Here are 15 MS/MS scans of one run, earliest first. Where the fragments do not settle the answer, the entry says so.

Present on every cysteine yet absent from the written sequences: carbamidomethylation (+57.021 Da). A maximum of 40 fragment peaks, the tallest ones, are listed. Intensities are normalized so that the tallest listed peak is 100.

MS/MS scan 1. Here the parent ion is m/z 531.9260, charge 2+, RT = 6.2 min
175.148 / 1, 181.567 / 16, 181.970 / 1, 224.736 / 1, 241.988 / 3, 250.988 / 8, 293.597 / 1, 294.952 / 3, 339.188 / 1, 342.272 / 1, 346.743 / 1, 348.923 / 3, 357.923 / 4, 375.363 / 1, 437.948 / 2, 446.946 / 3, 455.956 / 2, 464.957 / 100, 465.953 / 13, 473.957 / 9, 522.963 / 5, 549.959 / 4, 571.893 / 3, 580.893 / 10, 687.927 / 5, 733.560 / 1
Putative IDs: no peptide assigned

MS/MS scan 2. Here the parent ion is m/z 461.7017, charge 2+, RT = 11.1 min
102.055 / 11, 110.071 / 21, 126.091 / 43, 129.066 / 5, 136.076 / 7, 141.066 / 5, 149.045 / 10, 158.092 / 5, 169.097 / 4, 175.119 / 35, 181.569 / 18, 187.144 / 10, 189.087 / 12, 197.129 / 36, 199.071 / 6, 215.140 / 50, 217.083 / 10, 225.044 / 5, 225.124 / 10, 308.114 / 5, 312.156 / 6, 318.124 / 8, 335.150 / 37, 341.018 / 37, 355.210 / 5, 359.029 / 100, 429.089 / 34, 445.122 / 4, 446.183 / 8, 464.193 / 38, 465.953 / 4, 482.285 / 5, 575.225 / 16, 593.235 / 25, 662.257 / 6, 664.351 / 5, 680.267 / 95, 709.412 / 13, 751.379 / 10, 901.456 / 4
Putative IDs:
  ELSEECR [98%]
Calculated mass: 921.3862 Da
Backbone bonds with an ion: 5 of 6
Source protein: Nucleolar complex protein 14 (NOP14, Q99207)
Protein's organism: Saccharomyces cerevisiae
Interpreted peaks: 102.055 -> a1, 158.092 -> y1-17, 175.119 -> y1, 189.087 -> int(SE-28), 199.071 -> int(SE-18), 215.140 -> a2, 217.083 -> int(SE), 225.124 -> b2-18, 312.156 -> b3-18, 318.124 -> y2-17, 335.150 -> y2, 446.183 -> y3-18, 464.193 -> y3, 575.225 -> y4-18, 593.235 -> y4, 662.257 -> y5-18, 680.267 -> y5

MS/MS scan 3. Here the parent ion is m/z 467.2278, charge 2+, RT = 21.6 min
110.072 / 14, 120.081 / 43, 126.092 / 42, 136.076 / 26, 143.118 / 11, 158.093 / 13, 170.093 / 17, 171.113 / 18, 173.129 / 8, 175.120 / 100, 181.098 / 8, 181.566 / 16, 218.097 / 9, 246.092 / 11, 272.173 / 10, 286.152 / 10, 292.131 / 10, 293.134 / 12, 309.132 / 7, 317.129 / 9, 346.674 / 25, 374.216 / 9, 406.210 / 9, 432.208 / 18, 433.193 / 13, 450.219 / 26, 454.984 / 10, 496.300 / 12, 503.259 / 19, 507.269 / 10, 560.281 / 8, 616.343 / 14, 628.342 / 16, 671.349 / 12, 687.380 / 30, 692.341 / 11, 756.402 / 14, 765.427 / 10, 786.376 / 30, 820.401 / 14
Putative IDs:
  MEIGPSSGR [70%]
Interpreted peaks: 158.093 -> y1-17, 175.120 -> y1, 406.210 -> y4, 503.259 -> y5, 560.281 -> y6

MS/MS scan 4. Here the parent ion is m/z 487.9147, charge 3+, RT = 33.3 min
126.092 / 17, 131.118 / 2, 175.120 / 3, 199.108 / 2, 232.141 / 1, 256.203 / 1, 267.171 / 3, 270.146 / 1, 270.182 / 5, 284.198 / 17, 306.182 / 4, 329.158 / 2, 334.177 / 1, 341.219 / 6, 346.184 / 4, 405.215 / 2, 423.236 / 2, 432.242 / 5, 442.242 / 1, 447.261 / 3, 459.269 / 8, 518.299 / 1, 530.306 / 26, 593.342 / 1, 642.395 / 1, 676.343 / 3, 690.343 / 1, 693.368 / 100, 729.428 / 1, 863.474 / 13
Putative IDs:
  QVHFNNEK[Acetyl]FTR [65%]
Interpreted peaks: 126.092 -> K(ac)-17 immonium, 175.120 -> y1, 423.236 -> y3, 593.342 -> y4

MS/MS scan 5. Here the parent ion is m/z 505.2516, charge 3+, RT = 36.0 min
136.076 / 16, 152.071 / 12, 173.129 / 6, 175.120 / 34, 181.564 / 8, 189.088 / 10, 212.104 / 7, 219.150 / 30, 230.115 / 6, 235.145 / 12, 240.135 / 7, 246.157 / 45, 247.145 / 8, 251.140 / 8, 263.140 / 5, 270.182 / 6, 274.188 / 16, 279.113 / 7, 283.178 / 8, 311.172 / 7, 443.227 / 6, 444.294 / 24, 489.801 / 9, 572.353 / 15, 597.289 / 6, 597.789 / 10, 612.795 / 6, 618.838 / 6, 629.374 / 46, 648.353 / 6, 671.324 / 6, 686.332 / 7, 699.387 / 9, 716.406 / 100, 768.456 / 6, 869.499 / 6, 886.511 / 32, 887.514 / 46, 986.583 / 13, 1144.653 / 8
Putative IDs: no confident match

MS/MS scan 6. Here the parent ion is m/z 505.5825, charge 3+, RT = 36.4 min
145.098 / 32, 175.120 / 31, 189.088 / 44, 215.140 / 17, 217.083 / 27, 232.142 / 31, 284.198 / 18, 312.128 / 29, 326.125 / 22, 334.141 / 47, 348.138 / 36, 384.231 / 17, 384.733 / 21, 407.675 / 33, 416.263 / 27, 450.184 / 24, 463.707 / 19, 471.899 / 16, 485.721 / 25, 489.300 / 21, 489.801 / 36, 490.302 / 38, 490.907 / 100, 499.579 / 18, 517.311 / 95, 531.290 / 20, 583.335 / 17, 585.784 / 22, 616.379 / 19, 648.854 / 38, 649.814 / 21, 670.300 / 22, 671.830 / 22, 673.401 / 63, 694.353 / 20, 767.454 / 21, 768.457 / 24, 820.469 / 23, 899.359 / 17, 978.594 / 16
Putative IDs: unidentified

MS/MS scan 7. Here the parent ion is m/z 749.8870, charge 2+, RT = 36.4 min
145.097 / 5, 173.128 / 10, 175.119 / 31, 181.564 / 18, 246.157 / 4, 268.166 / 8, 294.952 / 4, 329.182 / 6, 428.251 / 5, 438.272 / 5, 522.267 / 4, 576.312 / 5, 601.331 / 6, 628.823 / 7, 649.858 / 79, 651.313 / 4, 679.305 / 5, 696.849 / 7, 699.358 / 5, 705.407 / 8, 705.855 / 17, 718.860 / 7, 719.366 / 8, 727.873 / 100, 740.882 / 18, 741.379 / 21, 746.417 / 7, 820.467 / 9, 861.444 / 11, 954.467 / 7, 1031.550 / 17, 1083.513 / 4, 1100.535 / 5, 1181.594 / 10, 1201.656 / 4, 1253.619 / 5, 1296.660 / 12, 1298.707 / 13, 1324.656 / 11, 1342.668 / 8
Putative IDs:
  GQSDYKKFEK[Acetyl]AR [40%]
Interpreted peaks: 175.119 -> y1, 246.157 -> y2, 651.313 -> a6, 679.305 -> b6, 740.882 -> precursor-18^2, 741.379 -> precursor-17^2, 820.467 -> y6, 954.467 -> b8, 1083.513 -> b9, 1253.619 -> b10, 1296.660 -> y10-17, 1324.656 -> b11

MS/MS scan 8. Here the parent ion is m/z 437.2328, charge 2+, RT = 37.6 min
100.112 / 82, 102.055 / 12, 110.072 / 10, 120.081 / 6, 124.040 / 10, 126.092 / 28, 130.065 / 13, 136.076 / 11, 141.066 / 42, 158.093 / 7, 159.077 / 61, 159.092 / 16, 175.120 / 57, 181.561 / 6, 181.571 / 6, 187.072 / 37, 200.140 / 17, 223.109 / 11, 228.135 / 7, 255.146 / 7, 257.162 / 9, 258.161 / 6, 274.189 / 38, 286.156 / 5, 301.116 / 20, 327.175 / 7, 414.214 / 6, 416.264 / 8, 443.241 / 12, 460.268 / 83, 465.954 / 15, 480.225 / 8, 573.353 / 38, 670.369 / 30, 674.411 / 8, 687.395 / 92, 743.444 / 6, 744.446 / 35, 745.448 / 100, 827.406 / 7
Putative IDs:
  GENLWVR [90%]
Calculated mass: 872.4505 Da
Backbone bonds with an ion: 5 of 6
Source protein: 5-oxoprolinase (OXP1, P28273)
Protein's organism: Saccharomyces cerevisiae
Interpreted peaks: 102.055 -> E immonium, 158.093 -> y1-17, 159.077 -> a2, 159.092 -> W immonium, 175.120 -> y1, 187.072 -> b2, 200.140 -> int(NL-28), 228.135 -> int(NL), 257.162 -> y2-17, 258.161 -> int(WV-28), 274.189 -> y2, 286.156 -> int(WV), 301.116 -> b3, 414.214 -> int(NLW), 443.241 -> y3-17, 460.268 -> y3, 573.353 -> y4, 670.369 -> y5-17, 687.395 -> y5

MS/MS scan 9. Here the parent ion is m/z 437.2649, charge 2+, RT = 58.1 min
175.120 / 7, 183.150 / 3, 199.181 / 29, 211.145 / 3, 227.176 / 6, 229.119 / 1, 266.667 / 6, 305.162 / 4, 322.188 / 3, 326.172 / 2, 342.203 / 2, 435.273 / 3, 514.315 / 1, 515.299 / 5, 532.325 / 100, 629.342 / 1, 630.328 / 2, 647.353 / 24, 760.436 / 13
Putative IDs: not identified

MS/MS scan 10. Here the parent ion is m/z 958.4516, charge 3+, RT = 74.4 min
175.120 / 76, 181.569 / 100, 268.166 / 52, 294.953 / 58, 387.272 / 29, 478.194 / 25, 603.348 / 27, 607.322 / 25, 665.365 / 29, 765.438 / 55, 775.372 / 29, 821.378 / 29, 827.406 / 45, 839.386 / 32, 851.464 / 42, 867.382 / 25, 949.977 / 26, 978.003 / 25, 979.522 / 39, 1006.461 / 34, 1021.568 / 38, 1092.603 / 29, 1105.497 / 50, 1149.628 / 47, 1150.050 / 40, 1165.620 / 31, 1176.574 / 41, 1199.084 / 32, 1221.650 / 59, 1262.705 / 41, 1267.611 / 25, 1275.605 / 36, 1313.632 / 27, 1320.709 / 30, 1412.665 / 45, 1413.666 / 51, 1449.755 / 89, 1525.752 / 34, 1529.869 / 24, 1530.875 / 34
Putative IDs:
  FTNDVNDDSLNIIHK[Acetyl]YDWTYTTR [90%]
Calculated mass: 2872.3304 Da
Backbone bonds with an ion: 7 of 22
Source protein: Type 2A phosphatase activator TIP41 (TIP41, Q12199)
Protein's organism: Saccharomyces cerevisiae
Interpreted peaks: 175.120 -> y1, 478.194 -> b4, 827.406 -> y6, 1105.497 -> y8, 1275.605 -> y9, 1412.665 -> y10, 1413.666 -> y10 M+1, 1525.752 -> y11

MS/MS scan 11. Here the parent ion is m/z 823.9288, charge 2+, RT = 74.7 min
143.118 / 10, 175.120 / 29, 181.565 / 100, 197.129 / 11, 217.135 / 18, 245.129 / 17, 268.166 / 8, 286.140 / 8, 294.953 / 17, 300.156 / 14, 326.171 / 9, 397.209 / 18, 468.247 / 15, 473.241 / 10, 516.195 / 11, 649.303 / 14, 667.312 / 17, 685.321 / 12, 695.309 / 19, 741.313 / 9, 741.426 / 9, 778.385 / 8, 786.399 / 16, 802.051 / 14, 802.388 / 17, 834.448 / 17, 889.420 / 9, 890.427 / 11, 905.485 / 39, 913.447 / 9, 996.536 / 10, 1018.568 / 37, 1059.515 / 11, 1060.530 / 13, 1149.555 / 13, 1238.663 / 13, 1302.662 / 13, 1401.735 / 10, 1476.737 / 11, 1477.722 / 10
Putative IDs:
  VADDDILAK[Acetyl]NLFDR [95%]
Calculated mass: 1645.8312 Da
Backbone bonds with an ion: 7 of 13
Source protein: Mitochondrial 15S rRNA processing factor CCM1 (CCM1, P48237)
Protein's organism: Saccharomyces cerevisiae
Interpreted peaks: 143.118 -> a2, 175.120 -> y1, 286.140 -> b3, 516.195 -> b5, 834.448 -> y6, 905.485 -> y7, 1018.568 -> y8, 1476.737 -> y12

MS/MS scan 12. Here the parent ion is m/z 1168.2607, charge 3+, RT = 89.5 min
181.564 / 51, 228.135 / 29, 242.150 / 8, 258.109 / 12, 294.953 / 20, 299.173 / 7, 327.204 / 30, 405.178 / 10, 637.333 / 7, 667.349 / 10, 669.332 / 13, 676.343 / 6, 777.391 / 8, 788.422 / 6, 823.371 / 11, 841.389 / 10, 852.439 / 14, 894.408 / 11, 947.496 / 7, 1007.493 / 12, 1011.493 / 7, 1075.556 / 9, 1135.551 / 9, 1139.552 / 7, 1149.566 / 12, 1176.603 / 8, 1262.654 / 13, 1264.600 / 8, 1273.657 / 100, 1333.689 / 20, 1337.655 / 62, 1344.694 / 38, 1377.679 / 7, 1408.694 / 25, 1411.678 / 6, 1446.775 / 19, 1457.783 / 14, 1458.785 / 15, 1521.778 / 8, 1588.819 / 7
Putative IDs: no confident match

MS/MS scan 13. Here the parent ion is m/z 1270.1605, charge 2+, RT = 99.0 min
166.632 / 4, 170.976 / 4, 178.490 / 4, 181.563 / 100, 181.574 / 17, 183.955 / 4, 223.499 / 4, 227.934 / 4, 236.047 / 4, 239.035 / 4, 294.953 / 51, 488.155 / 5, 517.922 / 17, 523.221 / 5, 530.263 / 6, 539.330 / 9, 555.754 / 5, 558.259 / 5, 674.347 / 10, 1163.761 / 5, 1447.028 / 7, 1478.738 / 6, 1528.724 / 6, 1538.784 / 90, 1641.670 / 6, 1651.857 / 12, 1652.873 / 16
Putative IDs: unknown

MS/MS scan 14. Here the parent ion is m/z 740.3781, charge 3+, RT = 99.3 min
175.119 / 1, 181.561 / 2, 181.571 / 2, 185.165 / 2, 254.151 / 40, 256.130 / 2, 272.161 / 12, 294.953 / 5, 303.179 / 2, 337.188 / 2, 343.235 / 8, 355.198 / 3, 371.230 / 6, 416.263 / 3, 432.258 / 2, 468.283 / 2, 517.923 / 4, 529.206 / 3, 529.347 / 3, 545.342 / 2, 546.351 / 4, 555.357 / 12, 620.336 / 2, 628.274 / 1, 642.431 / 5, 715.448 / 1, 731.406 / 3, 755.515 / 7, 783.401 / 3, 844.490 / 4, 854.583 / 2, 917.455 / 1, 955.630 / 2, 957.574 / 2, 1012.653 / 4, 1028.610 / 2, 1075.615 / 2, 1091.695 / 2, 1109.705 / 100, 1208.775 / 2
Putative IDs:
  TSPSPGFFNAVFALYSSTK[Acetyl]R [50%]
Interpreted peaks: 175.119 -> y1, 620.336 -> y5, 783.401 -> y6

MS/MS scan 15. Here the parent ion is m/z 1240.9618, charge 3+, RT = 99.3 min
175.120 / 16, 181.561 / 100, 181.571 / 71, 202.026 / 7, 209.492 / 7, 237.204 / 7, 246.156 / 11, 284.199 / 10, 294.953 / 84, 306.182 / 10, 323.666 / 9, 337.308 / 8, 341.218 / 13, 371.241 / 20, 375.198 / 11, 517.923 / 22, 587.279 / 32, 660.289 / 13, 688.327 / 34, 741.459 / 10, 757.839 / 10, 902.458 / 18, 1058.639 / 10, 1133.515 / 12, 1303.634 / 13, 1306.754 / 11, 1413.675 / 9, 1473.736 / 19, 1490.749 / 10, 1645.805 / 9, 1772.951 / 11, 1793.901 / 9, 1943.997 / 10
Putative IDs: unknown

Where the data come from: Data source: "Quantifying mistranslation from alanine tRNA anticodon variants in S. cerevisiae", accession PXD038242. Sample from Saccharomyces cerevisiae. Recorded for this sample: material: cells; medium: medium lacking leucine and uracil. Enzymatic digestion was performed using trypsin. Fragment spectra were generated by HCD and measured on Orbitrap Eclipse.